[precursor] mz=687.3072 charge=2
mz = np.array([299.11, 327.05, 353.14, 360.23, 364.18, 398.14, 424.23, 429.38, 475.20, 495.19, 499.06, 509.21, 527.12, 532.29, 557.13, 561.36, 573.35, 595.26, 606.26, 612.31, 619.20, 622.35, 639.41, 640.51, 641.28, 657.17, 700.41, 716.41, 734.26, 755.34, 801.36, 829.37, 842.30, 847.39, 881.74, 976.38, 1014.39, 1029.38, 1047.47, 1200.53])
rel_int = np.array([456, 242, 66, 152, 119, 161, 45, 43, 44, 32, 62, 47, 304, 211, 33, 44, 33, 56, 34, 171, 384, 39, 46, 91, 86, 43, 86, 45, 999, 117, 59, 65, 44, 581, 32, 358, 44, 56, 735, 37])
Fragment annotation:
| m/z | ion |
|---|---|
| 299.11 | a2 |
| 327.05 | b2 |
| 360.23 | y3 |
| 398.14 | b3 |
| 424.23 | y8^2 |
| 475.20 | y4 |
| 509.21 | b4-18 |
| 527.12 | b4 |
| 532.29 | y5 |
| 612.31 | a5 |
| 619.20 | y6 |
| 622.35 | b5-18 |
| 716.41 | y7-18 |
| 734.26 | y7 |
| 755.34 | b6 |
| 829.37 | y8-18 |
| 842.30 | b7 |
| 847.39 | y8 |
| 976.38 | y9 |
| 1014.39 | b9 |
| 1029.38 | y10-18 |
| 1047.47 | y10 |
Proposed sequence: YYAEIDSGDGQR (near certain)
Mods: none
Molecular formula: C58H84N16O23
Calculated monoisotopic mass: 1372.5895 Da
Precursor mass error: +7.5 ppm
Explained intensity: 84%

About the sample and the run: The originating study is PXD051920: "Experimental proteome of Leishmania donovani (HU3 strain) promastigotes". Species of origin: Leishmania donovani. Mid-log promastigotes lysed in SDS/urea buffer; S-Trap trypsin digestion or short-run SDS-PAGE in-gel digestion with trypsin or chymotrypsin; C18 desalting; nanoLC (180 min gradient, C18) on LTQ-Orbitrap Velos Pro, top-20 DDA with dynamic exclusion. The sample: strain: HU3; material: promastigote cells; time: mid-logarithmic growth phase; medium: RPMI with 10% fetal bovine serum and hemin. Protein cleavage by trypsin. Instrument = LTQ Orbitrap Velos. Fragments were measured at unit resolution, so match them within 0.5 m/z.